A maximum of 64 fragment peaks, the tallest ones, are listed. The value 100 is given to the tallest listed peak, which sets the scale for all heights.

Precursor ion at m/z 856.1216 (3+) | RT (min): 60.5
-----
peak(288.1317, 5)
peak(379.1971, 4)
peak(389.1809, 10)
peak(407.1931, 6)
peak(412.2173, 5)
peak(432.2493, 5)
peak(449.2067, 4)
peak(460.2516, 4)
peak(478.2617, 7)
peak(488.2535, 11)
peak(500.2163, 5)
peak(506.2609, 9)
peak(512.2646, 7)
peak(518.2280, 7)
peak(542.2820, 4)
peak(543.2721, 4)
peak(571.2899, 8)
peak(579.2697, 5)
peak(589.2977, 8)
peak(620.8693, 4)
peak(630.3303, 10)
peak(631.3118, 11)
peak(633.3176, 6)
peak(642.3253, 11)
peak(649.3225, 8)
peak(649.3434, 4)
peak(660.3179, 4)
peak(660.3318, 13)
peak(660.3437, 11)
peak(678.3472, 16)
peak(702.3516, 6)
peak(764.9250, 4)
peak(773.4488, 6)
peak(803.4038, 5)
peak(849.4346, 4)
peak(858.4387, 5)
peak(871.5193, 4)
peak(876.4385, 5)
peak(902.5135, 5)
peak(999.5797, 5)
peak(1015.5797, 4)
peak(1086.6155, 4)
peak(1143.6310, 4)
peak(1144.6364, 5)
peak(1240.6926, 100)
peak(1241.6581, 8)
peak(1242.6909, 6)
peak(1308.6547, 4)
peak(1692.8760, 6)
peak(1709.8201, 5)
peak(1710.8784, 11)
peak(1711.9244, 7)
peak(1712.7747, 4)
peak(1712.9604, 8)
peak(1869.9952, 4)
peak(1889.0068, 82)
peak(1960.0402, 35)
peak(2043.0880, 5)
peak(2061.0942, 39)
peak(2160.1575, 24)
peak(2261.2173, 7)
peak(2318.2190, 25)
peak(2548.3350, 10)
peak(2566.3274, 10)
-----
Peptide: FTGTVTAPTYSSIPGALQ[+0.9840]DILKER (very high)
Error: +4.0 ppm; Bond coverage: 12 of 23; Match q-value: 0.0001; Observed mass: 2565.343 Da; Order not fixed by the main ion series: F1-T2, P8-T9, Y10-I13, L17-Q18, D19-R24
Ion assignments:
b_3-H2O: 288.13
a_4: 379.20
b_4-H2O: 389.18
b_4: 407.19
int. PTYS: 449.21
b_5-H2O: 488.25
b_5: 506.26
b_6-H2O: 589.30
int. PTYSSI: 649.32
b_7-H2O: 660.33
b_7: 678.35
y_6: 773.45
b_9-H2O: 858.44
b_9: 876.44
y_8: 1015.58
y_9: 1086.62
y_10: 1143.63
y_10 isotope: 1144.64
y_11: 1240.69
b_13-H2O: 1308.65
y_17: 1889.01
y_18: 1960.04
y_19-H2O: 2043.09
y_19: 2061.09
y_20: 2160.16
y_21: 2261.22
y_22: 2318.22
precursor: 2566.33

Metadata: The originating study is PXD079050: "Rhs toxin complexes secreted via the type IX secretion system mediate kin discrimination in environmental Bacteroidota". Sample organism: Chryseobacterium nematophagum. The sample: material: culture supernatant (secreted proteins); time: overnight culture; extract: TCA precipitation. The peptides come from proteins digested with trypsin. Instrument = timsTOF HT.